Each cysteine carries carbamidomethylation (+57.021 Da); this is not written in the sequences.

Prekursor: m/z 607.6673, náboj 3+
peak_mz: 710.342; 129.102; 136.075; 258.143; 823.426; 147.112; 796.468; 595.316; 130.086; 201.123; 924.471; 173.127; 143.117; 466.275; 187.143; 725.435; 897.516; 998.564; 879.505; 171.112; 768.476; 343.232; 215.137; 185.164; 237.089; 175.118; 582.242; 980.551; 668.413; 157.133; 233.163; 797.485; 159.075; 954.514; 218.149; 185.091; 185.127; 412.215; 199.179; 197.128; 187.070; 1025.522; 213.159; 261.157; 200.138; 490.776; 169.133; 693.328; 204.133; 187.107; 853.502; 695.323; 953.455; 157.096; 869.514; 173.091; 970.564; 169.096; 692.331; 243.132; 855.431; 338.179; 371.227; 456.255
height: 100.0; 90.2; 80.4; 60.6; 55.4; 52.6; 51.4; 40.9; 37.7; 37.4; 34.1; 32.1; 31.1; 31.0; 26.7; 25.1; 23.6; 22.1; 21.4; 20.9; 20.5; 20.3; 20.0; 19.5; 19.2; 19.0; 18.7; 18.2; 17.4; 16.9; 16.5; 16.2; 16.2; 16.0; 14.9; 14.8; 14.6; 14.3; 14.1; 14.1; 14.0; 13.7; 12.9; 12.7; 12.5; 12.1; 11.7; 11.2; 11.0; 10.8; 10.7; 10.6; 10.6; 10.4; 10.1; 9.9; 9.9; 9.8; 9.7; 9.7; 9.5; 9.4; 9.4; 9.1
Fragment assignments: 147.112 y1 +K | 466.275 y3 +YR | 595.316 y4 +E | 710.342 y5 +D | 823.426 y6 +L | 412.215 y6++ | 924.471 y7 +T | 1025.522 y8 +T | 187.070 b2 +GE | 456.255 b4 +LR | 668.413 b6 +LV | 725.435 b7 +G | 796.468 b8 +A | 897.516 b9 +T | 998.564 b10 +T | 129.102 y1-H2O | 130.086 y1-NH3 | 692.331 y5-H2O | 879.505 b9-H2O | 980.551 b10-H2O | 490.776 b10-H2O++ | 159.075 a2 | 869.514 a9 | 970.564 a10 | 157.096 internal-VG | 173.091 internal-AT | 185.164 internal-LV-CO | 187.143 internal-TL-CO | 197.128 internal-TL-H2O | 213.159 internal-LV | 215.137 internal-TL | 243.132 internal-EL | 136.075 imm(Y)
Assignment: GELRLVGATTLDEYRK - 99%
Molecular formula: C79H133N23O26
Precursor error: +0.5 ppm
Explained intensity: 63%
Cleavages seen: 11 of 15
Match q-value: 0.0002
Observed mass: 1819.980 Da
Order taken from the database: G1-E2, L3-R4, L5-V6, Y14-R15

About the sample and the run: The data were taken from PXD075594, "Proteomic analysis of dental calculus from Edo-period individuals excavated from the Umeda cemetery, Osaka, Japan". Sample conditions: organism: Homo sapiens; material: dental calculus (archaeological). The digesting enzyme was trypsin. Recorded with HCD fragmentation (instrument: Q Exactive Plus).